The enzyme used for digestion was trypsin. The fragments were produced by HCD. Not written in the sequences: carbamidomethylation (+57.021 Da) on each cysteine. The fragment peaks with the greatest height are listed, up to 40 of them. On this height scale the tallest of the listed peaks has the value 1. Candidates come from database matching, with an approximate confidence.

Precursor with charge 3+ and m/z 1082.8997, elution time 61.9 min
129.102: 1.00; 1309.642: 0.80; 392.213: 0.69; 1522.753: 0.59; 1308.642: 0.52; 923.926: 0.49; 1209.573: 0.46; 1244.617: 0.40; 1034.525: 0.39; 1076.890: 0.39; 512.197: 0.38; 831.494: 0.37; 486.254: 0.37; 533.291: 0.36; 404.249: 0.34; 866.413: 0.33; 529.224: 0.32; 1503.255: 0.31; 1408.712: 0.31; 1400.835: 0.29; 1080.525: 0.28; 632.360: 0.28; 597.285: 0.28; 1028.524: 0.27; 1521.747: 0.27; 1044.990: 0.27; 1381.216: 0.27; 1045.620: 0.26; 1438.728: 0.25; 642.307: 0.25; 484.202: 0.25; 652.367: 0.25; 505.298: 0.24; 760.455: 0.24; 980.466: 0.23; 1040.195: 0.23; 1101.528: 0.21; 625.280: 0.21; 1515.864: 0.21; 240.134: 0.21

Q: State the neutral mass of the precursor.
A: 3245.677 Da, obtained as 3 × (m/z − 1.00728).

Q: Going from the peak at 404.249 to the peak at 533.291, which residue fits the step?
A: Gap 129.042: glutamate (E), residue mass 129.043.

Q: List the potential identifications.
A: KLEDECSELKRDIDDLELTLAKVEKEK
Assignment confidence: secure, 99%

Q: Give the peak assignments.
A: y(1)-H2O 129.102; b(15)^2 923.926; p-H2O^3 1076.890; y(7) 831.494; b(4) 486.254; y(4) 533.291; y(3) 404.249; b(14)^2 866.413; y(25)^2 1503.255; y(12) 1400.835; y(5) 632.360; b(5)-H2O 597.285; b(17)^2 1044.990; y(23)^2 1381.216; y(9) 1045.620; y(24)^2 1438.728; y(6) 760.455; b(16)^2 980.466; y(26)^3 1040.195; b(18)^2 1101.528; y(13) 1515.864